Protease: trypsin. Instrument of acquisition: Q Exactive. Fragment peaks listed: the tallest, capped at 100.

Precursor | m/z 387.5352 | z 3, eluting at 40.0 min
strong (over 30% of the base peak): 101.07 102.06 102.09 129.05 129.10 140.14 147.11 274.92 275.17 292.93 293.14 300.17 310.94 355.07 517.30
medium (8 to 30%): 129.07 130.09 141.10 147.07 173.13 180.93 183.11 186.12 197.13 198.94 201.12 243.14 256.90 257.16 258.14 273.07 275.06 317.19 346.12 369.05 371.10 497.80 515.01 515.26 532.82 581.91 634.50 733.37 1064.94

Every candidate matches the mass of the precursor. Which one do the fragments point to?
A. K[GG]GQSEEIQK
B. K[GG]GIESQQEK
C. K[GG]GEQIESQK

K[GG]GQSEEIQK, listed as A.

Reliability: firm
Identified fragments: y1 at 147.11, y2 at 275.17, y4 at 517.30, y6 at 733.37, b2 at 300.17, b4 at 515.26, y1-18 at 129.10, y1-17 at 130.09, y2-18 at 257.16, y2-17 at 258.14, imm. Q at 101.07, imm. E at 102.06